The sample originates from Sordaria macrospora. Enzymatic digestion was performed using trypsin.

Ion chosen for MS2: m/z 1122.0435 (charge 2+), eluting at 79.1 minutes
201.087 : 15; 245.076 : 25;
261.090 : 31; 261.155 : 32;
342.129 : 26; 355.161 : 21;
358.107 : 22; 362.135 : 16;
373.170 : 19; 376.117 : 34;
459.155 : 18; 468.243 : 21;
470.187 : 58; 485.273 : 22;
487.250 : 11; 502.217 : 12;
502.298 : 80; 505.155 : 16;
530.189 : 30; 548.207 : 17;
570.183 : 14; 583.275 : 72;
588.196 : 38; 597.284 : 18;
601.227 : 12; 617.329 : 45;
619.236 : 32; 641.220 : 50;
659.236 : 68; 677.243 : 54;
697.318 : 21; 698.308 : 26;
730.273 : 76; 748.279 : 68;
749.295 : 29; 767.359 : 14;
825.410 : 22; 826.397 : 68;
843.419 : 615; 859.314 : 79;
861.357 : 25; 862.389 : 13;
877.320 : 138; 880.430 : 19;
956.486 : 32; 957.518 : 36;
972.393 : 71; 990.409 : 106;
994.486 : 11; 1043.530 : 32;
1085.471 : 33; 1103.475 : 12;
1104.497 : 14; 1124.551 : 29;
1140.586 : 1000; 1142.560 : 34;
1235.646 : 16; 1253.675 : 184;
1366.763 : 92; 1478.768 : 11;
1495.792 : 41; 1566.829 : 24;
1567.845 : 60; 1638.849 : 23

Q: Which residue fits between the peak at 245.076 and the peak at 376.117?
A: The residue matching the gap of 131.041 is methionine (M), residue mass 131.040.

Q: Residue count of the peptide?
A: The peptide has 20 residues.

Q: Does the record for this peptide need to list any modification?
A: No modification to report.

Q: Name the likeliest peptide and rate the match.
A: EDMETAAELLPSIPEDQLNK
Posterior probability: 99%

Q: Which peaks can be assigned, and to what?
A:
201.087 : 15 [internal AE]; 245.076 : 25 [b2];
261.090 : 31 [internal ME]; 261.155 : 32 [y2];
342.129 : 26 [internal PED]; 355.161 : 21 [n/a];
358.107 : 22 [b3-H2O]; 362.135 : 16 [internal MET];
373.170 : 19 [internal ETAA]; 376.117 : 34 [b3];
459.155 : 18 [n/a]; 468.243 : 21 [n/a];
470.187 : 58 [internal PEDQ]; 485.273 : 22 [y4-NH3];
487.250 : 11 [n/a]; 502.217 : 12 [n/a];
502.298 : 80 [y4]; 505.155 : 16 [b4];
530.189 : 30 [n/a]; 548.207 : 17 [n/a];
570.183 : 14 [n/a]; 583.275 : 72 [n/a];
588.196 : 38 [b5-H2O]; 597.284 : 18 [n/a];
601.227 : 12 [n/a]; 617.329 : 45 [y5];
619.236 : 32 [n/a]; 641.220 : 50 [n/a];
659.236 : 68 [b6-H2O]; 677.243 : 54 [b6];
697.318 : 21 [internal PEDQLN]; 698.308 : 26 [n/a];
730.273 : 76 [b7-H2O]; 748.279 : 68 [b7];
749.295 : 29 [n/a]; 767.359 : 14 [n/a];
825.410 : 22 [y7-H2O]; 826.397 : 68 [y7-NH3];
843.419 : 615 [y7]; 859.314 : 79 [b8-H2O];
861.357 : 25 [n/a]; 862.389 : 13 [n/a];
877.320 : 138 [b8]; 880.430 : 19 [n/a];
956.486 : 32 [n/a]; 957.518 : 36 [n/a];
972.393 : 71 [b9-H2O]; 990.409 : 106 [b9];
994.486 : 11 [n/a]; 1043.530 : 32 [y9];
1085.471 : 33 [b10-H2O]; 1103.475 : 12 [b10];
1104.497 : 14 [n/a]; 1124.551 : 29 [n/a];
1140.586 : 1000 [y10]; 1142.560 : 34 [n/a];
1235.646 : 16 [y11-H2O]; 1253.675 : 184 [y11];
1366.763 : 92 [y12]; 1478.768 : 11 [y13-NH3];
1495.792 : 41 [y13]; 1566.829 : 24 [y14];
1567.845 : 60 [n/a]; 1638.849 : 23 [n/a]

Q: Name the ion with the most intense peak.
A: mz=1140.586; ion=y10; description=the last 10 residues (PSIPEDQLNK), charge 1+